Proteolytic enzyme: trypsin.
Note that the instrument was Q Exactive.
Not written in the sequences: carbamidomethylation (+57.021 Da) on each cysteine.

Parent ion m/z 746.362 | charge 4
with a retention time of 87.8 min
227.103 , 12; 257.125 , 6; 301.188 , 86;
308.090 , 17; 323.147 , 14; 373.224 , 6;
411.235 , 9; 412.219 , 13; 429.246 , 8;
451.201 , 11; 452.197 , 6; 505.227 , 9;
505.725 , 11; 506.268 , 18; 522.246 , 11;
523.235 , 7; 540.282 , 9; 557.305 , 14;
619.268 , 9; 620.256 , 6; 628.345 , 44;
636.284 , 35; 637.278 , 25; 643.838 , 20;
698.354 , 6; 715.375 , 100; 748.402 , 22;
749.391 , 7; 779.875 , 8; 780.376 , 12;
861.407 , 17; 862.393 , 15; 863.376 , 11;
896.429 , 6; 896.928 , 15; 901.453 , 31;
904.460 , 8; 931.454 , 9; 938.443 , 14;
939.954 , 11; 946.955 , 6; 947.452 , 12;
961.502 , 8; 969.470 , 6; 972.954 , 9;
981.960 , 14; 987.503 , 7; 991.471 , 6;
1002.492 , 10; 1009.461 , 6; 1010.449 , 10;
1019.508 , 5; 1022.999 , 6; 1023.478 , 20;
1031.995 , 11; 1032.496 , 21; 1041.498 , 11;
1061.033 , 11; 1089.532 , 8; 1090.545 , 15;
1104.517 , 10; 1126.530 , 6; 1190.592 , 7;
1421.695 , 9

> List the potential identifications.
ANHQANPEFLN(deam)LAHYATSTWSAQQPGK
Estimated probability: 0.90
Alternatives: none

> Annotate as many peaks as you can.
227.103 internal-PE, 257.125 internal-QQ, 301.188 y3, 323.147 b3, 411.235 y4-H2O, 412.219 y4-NH3, 429.246 y4, 451.201 b4, 505.227 b9++, 505.725 b9++ isotope, 522.246 b5, 540.282 y5-NH3, 557.305 y5, 619.268 b6-NH3, 628.345 y6, 636.284 b6, 698.354 y7-NH3, 715.375 y7, 779.875 b14++, 780.376 b14++ isotope, 861.407 b15++, 862.393 b8, 896.928 b16++, 901.453 y8, 938.443 b17-H2O++, 947.452 b17++, 981.960 b18-H2O++, 987.503 y18++, 1002.492 y9, 1009.461 b9, 1032.496 b19-H2O++, 1041.498 b19++, 1061.033 y19++, 1089.532 y10, 1104.517 b10-H2O, 1190.592 y11, 1421.695 b13

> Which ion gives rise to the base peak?
m/z 715.375 corresponds to y7, i.e. the last 7 residues (SAQQPGK), charge 1+.

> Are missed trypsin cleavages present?
No missed sites.

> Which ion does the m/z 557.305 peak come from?
What appears at m/z 557.305 is y5, namely the last 5 residues (QQPGK), charge 1+.

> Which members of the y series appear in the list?
y3, y4, y5, y6, y7, y8, y9, y10, y11, y18 and y19.